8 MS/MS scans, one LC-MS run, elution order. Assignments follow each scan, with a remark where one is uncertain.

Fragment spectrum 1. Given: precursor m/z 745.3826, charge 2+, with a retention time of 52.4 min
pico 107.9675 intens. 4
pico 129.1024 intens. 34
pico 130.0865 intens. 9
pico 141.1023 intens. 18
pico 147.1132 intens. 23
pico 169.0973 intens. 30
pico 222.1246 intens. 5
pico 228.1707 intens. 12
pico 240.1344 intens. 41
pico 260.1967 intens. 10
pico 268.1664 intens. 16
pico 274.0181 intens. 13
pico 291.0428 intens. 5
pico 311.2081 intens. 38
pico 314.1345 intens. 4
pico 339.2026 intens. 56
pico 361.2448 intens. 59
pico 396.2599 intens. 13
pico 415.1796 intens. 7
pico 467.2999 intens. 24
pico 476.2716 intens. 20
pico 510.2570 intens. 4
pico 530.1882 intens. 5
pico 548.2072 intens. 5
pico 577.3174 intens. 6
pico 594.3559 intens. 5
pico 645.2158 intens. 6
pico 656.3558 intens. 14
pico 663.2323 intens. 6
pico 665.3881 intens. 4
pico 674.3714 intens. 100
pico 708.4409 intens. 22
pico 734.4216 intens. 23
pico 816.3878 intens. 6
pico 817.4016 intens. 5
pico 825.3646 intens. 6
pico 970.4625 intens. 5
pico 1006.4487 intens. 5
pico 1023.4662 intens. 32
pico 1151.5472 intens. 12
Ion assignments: y1 +K at 147.1132, y2 +L at 260.1967, y3 +T at 361.2448, y4 +D at 476.2716, y5 +T at 577.3174, y6 +P at 674.3714, y7 +C[+47.9847] at 825.3646, y9 +PT at 1023.4662, b2 +AP at 169.0973, b3 +A at 240.1344, b4 +V at 339.2026, b5 +K at 467.2999, b8 +PTC[+47.9847] at 816.3878, y1-H2O at 129.1024, y1-NH3 at 130.0865, y6-H2O at 656.3558, y9-NH3 at 1006.4487, b3-H2O at 222.1246, a2 at 141.1023, a4 at 311.2081, int. VK at 228.1707, int. PAV at 268.1664, int. PTD at 314.1345, int. PAVK at 396.2599, int. PTDT at 415.1796, int. PTC[+47.9847]PTD at 663.2323
First choice: APAVKPTC[+47.9847]PTDTLK - 90%
Mass error: +0.8 ppm
Measured neutral mass: 1488.751 Da

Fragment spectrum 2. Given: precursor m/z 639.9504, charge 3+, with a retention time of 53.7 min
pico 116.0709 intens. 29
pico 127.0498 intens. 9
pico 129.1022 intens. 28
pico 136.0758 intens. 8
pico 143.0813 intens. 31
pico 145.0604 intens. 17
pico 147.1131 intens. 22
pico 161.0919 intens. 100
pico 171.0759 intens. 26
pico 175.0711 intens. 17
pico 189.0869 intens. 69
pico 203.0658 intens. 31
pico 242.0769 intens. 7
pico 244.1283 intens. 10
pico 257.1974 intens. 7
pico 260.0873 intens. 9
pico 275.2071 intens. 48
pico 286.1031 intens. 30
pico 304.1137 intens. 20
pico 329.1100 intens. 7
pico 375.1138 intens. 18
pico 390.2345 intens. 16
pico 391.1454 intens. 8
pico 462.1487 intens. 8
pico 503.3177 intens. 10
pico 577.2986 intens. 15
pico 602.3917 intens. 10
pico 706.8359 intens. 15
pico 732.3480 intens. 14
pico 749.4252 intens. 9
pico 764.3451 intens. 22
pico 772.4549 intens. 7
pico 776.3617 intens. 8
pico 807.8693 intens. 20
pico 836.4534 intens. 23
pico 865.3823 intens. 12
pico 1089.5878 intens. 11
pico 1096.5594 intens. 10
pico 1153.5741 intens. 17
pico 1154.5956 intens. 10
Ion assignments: y1 +K at 147.1131, y2 +K at 275.2071, y3 +D at 390.2345, y4 +L at 503.3177, y5 +V at 602.3917, y6 +M[+15.9949] at 749.4252, y7 +S at 836.4534, y9 +PY at 1096.5594, y10^2+ +G at 577.2986, y13^2+ +GSD at 706.8359, y14^2+ +N[+0.9840] at 764.3451, y15^2+ +S at 807.8693, y16^2+ +D at 865.3823, b2 +TS at 189.0869, b3 +D at 304.1137, b4 +S at 391.1454, y1-H2O at 129.1022, y2-H2O at 257.1974, y7-CH4SO at 772.4549, y10-CH4SO at 1089.5878, y14-CH4SO^2+ at 732.3480, b2-H2O at 171.0759, b3-H2O at 286.1031, a2 at 161.0919, int. GS-H2O at 127.0498, int. GS at 145.0604, int. SD-CO at 175.0711, int. SD at 203.0658, int. SN[+0.9840]G-H2O at 242.0769, int. DK at 244.1283, int. SN[+0.9840]G at 260.0873, int. DSN[+0.9840]G at 375.1138, immonium Y at 136.0758
First choice: TSDSN[+0.9840]GSDGPYSM[+15.9949]VLDKK - 98%
Mass error: -0.8 ppm
Measured neutral mass: 1916.829 Da

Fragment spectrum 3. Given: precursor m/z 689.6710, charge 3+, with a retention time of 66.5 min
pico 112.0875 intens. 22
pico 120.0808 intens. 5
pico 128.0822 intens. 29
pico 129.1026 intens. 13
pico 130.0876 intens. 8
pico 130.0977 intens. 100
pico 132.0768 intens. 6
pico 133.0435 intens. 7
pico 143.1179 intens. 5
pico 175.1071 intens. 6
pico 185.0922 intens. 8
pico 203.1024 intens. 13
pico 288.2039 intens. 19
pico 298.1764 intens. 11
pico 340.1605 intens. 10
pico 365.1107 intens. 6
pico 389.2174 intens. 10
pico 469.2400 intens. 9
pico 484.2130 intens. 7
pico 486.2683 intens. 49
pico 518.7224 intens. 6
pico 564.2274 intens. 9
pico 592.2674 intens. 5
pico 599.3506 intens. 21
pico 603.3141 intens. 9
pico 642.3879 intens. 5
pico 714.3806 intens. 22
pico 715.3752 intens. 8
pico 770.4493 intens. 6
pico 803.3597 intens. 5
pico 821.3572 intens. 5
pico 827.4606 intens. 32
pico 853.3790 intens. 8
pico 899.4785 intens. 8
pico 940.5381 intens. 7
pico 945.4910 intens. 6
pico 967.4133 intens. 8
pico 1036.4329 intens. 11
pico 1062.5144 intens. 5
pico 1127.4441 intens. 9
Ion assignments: y4 at 486.2683, y5 +L at 599.3506, y6 +D at 714.3806, y7 +L at 827.4606, y8 +I at 940.5381, b3 +KIM[+15.9949] at 389.2174, b5 +DV at 603.3141, b7 +SM[+31.9898] at 853.3790, b8 +N at 967.4133, b8^2+ at 484.2130, b9 +C[+57.0215] at 1127.4441, b9^2+ at 564.2274, y1-H2O at 129.1026, y1-NH3 at 130.0876, y4-NH3 at 469.2400, int. PNQ at 340.1605, int. SM[+31.9898]N at 365.1107, immonium C(cam) at 133.0435
First choice: KIM[+15.9949]DVSM[+31.9898]NC[+57.0215]ILDLPNQK - 90%
Mass error: +3.2 ppm
Measured neutral mass: 2065.991 Da

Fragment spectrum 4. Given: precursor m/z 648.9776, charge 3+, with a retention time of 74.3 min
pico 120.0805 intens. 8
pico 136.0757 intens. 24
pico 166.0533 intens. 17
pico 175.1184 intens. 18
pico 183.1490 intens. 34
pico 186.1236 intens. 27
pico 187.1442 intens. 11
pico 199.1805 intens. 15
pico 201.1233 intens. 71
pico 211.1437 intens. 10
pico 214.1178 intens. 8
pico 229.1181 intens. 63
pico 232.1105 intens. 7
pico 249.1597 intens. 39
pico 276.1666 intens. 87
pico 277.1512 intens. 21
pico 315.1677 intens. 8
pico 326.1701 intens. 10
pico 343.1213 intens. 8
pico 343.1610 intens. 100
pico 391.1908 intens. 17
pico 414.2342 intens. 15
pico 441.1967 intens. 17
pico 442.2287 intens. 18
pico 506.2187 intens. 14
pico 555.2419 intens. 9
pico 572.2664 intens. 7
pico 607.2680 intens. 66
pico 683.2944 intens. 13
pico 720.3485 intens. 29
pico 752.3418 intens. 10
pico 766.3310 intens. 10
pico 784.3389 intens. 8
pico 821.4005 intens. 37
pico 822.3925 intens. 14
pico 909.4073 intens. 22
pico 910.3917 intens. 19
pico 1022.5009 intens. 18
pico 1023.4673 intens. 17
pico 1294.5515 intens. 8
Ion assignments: y1 +R at 175.1184, y2 +T at 276.1666, y3 +D at 391.1908, y4 +D at 506.2187, y5 +T at 607.2680, y6 +I at 720.3485, y7 +T at 821.4005, y13^2+ at 752.3418, b2 +DL at 229.1181, b3 +N at 343.1610, b4 +V at 442.2287, a2 at 201.1233, a3 at 315.1677, a4 at 414.2342, int. PL-CO at 183.1490, int. NV-CO at 186.1236, int. PL at 211.1437, int. NV at 214.1178, int. PLD at 326.1701, int. PLDD at 441.1967, int. PLDDN at 555.2419, int. PLDDNQ at 683.2944
First choice: DLNVPLDDNQTITDDTR - 99%
Mass error: +1.9 ppm
Measured neutral mass: 1943.911 Da

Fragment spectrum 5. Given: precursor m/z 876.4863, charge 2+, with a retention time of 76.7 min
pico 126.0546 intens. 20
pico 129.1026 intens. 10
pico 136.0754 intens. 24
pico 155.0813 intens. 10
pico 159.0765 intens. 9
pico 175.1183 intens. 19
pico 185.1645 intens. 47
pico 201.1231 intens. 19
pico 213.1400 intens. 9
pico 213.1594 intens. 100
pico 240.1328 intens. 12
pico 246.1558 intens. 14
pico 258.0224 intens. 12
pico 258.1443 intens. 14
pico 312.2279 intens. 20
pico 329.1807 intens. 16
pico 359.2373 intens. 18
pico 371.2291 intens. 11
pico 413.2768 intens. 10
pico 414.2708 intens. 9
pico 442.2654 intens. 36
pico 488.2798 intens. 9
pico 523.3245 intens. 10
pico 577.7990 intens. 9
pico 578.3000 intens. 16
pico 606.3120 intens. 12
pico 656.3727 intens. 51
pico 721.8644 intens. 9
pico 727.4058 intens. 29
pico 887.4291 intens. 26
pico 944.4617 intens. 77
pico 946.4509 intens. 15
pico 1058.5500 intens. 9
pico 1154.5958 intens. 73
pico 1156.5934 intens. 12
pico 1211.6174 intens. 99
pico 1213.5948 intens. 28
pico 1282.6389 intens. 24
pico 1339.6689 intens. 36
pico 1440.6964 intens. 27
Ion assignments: y1 +R at 175.1183, y2 +A at 246.1558, y3 +L at 359.2373, y4 +E at 488.2798, y6 +PA at 656.3727, y7 +A at 727.4058, y8 +C[+57.0215] at 887.4291, y9 +G at 944.4617, y11 +PL at 1154.5958, y11^2+ at 577.7990, y12 +G at 1211.6174, y12^2+ at 606.3120, y13 +A at 1282.6389, y14 +G at 1339.6689, b2 +VL at 213.1594, b3 +V at 312.2279, b4 +T at 413.2768, b6-H2O at 523.3245, a2 at 185.1645, int. GP at 155.0813, int. TG at 159.0765, int. VT at 201.1231, int. APA at 240.1328, int. VTG at 258.1443, int. VTGA at 329.1807, int. LVTG at 371.2291
First choice: VLVTGAGPLGC[+57.0215]APAELAR - 90%
Mass error: +10.3 ppm
Measured neutral mass: 1750.958 Da

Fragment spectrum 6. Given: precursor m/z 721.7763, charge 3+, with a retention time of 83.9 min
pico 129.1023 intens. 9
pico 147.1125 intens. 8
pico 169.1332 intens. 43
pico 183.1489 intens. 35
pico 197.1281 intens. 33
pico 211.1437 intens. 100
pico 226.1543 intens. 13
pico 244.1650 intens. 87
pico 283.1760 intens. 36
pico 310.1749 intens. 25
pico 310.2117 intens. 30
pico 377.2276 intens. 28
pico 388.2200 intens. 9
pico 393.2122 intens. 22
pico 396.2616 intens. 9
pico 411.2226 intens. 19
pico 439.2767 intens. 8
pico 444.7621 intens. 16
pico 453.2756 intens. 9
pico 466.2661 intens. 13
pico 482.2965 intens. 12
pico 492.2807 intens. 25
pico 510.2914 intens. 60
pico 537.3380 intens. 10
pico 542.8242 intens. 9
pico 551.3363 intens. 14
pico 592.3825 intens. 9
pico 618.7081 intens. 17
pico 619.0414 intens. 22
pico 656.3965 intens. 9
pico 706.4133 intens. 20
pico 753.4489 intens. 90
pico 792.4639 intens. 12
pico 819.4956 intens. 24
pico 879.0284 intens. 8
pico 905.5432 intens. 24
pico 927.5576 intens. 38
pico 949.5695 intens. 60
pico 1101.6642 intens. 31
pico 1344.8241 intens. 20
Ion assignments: nothing assigned
First choice: unidentified
Measured neutral mass: 2162.307 Da

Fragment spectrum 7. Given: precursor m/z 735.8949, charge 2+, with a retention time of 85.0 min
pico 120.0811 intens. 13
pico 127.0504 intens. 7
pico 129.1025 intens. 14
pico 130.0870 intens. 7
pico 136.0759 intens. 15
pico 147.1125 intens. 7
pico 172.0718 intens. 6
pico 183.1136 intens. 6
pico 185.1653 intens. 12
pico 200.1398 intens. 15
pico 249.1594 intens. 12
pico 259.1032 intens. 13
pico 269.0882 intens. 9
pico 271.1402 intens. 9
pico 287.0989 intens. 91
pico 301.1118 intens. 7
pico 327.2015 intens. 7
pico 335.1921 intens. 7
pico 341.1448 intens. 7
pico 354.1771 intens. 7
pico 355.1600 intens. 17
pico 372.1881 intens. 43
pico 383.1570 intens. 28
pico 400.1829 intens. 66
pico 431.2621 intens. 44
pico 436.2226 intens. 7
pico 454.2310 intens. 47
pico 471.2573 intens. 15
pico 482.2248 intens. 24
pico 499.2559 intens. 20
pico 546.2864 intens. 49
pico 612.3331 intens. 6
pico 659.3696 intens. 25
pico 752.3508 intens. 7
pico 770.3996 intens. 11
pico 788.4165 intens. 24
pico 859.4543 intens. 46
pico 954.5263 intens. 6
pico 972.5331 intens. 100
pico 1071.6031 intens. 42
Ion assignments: y1 +K at 147.1125, y4 +GQV at 431.2621, y5 +N[+0.9840] at 546.2864, y6 +L at 659.3696, y7 +E at 788.4165, y8 +A at 859.4543, y9 +L at 972.5331, y10 +V at 1071.6031, b2 +NG at 172.0718, b3 +N[+0.9840] at 287.0989, b4 +L at 400.1829, b5 +V at 499.2559, b6 +L at 612.3331, y1-H2O at 129.1025, y1-NH3 at 130.0870, y7-H2O at 770.3996, y9-H2O at 954.5263, b3-H2O at 269.0882, b4-NH3 at 383.1570, b5-NH3 at 482.2248, a3 at 259.1032, a4 at 372.1881, a5 at 471.2573, int. N[+0.9840]GQ at 301.1118
First choice: NGN[+0.9840]LVLAELN[+0.9840]GQVK - 65%; N[+0.9840]GNLVLAELN[+0.9840]GQVK - 35%
The doubt is over which residue is modified.
Measured neutral mass: 1469.775 Da

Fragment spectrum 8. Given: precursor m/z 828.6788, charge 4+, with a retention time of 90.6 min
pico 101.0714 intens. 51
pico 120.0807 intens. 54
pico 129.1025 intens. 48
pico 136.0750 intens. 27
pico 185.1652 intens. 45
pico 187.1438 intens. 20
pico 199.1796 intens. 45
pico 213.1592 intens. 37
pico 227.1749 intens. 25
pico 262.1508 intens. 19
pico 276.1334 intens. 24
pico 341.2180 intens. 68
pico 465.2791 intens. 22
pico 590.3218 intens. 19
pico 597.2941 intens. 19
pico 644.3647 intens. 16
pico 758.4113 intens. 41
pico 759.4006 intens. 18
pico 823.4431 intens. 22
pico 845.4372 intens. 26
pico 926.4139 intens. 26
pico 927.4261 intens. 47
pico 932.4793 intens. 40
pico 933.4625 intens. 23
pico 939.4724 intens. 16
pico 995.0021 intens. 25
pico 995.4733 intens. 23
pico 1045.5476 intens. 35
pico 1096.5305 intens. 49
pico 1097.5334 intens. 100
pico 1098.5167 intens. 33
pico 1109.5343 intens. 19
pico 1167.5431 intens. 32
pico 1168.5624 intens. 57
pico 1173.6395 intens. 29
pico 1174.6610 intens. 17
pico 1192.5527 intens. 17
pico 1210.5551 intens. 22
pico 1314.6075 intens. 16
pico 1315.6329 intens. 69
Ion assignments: y2 +SR at 262.1508, y5 +TLN at 590.3218, y7 +PA at 758.4113, y8 +S at 845.4372, y9 +S at 932.4793, y10 +L at 1045.5476, y11 +K at 1173.6395, y18^2+ at 995.0021, b2 +II at 227.1749, b4 +TH at 465.2791, b7 +PNF at 823.4431, b9 +N[+0.9840]G at 995.4733, b10 +N at 1109.5343, b11 +T at 1210.5551, b11-H2O at 1192.5527, b11-NH3^2+ at 597.2941, a2 at 199.1796, immonium F at 120.0807
First choice: IITHPNFN[+0.9840]GNTLDN[+0.9840]DIMLIKLSSPATLNSR - 65%; IITHPNFNGN[+0.9840]TLDN[+0.9840]DIMLIKLSSPATLNSR - 10%; IITHPNFN[+0.9840]GNTLDNDIMLIKLSSPATLNSR at M+1 - 5%; something unlisted - 20%
Measured neutral mass: 3310.686 Da

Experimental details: Organisms in this study: Physcomitrium patens and Arabidopsis thaliana. The digest was prepared with trypsin. MS used: Q Exactive.